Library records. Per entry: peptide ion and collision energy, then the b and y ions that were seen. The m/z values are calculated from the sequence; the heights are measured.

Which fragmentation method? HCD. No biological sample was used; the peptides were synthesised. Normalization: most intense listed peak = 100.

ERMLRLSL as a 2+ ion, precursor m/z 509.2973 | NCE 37
picco 732.4437 int. 100 y6
picco 601.4032 int. 36 y5
picco 530.2755 int. 21 b4
picco 488.3191 int. 34 y4
picco 444.7760 int. 99 y7++
picco 443.7500 int. 78 b7++
picco 417.1915 int. 14 b3
picco 400.2340 int. 12 b6++
picco 343.6920 int. 67 b5++
picco 332.2180 int. 2 y3
picco 286.1510 int. 23 b2
picco 219.1339 int. 53 y2
picco 132.1019 int. 41 y1

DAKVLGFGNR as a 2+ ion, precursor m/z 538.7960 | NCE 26
picco 890.5207 int. 4 y8
picco 762.4257 int. 66 y7
picco 731.4086 int. 3 b7
picco 663.3573 int. 100 y6
picco 584.3402 int. 3 b6
picco 550.2732 int. 66 y5
picco 527.3188 int. 25 b5
picco 493.2518 int. 8 y4
picco 481.2825 int. 40 y9++
picco 445.7640 int. 39 y8++
picco 414.2347 int. 48 b4
picco 346.1833 int. 8 y3
picco 315.1663 int. 18 b3
picco 187.0713 int. 2 b2
picco 175.1190 int. 2 y1

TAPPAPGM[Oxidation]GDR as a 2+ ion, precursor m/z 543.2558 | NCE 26
picco 913.4196 int. 3 y9
picco 816.3669 int. 5 y8
picco 719.3141 int. 1 y7
picco 648.2770 int. 2 y6
picco 457.2134 int. 100 y9++
picco 438.2347 int. 1 b5
picco 408.6871 int. 3 y8++
picco 360.1607 int. 1 y7++
picco 324.6421 int. 1 y6++
picco 270.1448 int. 1 b3
picco 175.1190 int. 1 y1
picco 173.0921 int. 2 b2

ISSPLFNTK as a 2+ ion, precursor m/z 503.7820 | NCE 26
picco 893.4727 int. 94 y8
picco 860.4512 int. 1 b8
picco 806.4407 int. 98 y7
picco 719.4086 int. 100 y6
picco 622.3559 int. 23 y5
picco 509.2718 int. 28 y4
picco 498.2922 int. 1 b5
picco 447.2400 int. 1 y8++
picco 403.7240 int. 60 y7++
picco 385.2082 int. 1 b4
picco 362.2034 int. 11 y3
picco 360.2080 int. 73 y6++
picco 311.6816 int. 2 y5++
picco 288.1554 int. 3 b3
picco 248.1605 int. 3 y2
picco 201.1234 int. 43 b2
picco 147.1128 int. 2 y1

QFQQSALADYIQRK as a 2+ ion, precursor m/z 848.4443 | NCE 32
picco 1420.7543 int. 23 y12
picco 1292.6957 int. 46 y11
picco 1164.6372 int. 85 y10
picco 1077.6051 int. 58 y9
picco 1006.5680 int. 64 y8
picco 893.4839 int. 100 y7
picco 822.4468 int. 40 y6
picco 784.4150 int. 14 y13++
picco 775.3915 int. 21 b13++
picco 710.8808 int. 12 y12++
picco 707.4199 int. 70 y5
picco 646.8515 int. 5 y11++
picco 544.3566 int. 16 y4
picco 532.2514 int. 4 b4
picco 431.2725 int. 18 y3
picco 404.1928 int. 45 b3
picco 303.2139 int. 7 y2
picco 276.1343 int. 22 b2

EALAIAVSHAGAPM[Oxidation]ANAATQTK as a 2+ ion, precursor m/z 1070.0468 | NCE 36
picco 1247.6049 int. 8 y13
picco 1176.5677 int. 10 y12
picco 1091.5844 int. 33 b12
picco 1048.5092 int. 30 y10
picco 1020.5472 int. 23 b11
picco 963.5258 int. 18 b10
picco 804.4210 int. 7 y8
picco 733.3839 int. 7 y7
picco 619.3409 int. 18 y6
picco 569.3293 int. 30 b6
picco 548.3038 int. 16 y5
picco 498.2922 int. 28 b5
picco 477.2667 int. 40 y4
picco 385.2082 int. 89 b4
picco 376.2191 int. 7 y3
picco 314.1711 int. 100 b3
picco 248.1605 int. 38 y2
picco 201.0870 int. 51 b2
picco 147.1128 int. 8 y1